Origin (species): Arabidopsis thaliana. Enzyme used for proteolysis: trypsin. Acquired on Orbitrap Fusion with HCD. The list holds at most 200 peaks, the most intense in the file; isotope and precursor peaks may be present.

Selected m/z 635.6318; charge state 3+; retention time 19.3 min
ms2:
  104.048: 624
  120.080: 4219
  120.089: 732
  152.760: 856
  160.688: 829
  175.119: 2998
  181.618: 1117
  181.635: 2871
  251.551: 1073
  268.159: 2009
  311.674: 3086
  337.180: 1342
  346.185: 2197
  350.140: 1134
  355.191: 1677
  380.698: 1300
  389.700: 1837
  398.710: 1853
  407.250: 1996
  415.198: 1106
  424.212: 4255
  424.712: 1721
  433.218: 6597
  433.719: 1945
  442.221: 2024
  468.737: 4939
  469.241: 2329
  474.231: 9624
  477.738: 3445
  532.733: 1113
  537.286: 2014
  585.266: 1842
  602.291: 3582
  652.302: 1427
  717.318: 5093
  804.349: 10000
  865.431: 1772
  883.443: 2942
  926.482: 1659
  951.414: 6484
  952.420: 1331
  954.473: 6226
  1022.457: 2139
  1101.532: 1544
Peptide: RLHQSSSSAFSDQPSDR (99%)
Modifications: none; Monoisotopic mass: 1903.8773 Da; Error: -1.9 ppm; Stretches of unproven order: R1-H3, P14-D16
Fragment annotation:
175.119,y1
474.231,y4
602.291,y5
717.318,y6
804.349,y7
951.414,y8
1022.457,y9
407.250,b3
268.159,b4++
311.674,b5++
355.191,b6++
398.710,b7++
883.443,b8
442.221,b8++
954.473,b9
477.738,b9++
1101.532,b10
652.302,b12++
585.266,y5-NH3
346.185,b6-H2O++
389.700,b7-H2O++
865.431,b8-H2O
433.218,b8-H2O++
468.737,b9-H2O++
926.482,a9
120.080,immonium F
433.719,b8-H2O++ isotope
469.241,b9-H2O++ isotope
952.420,y8 isotope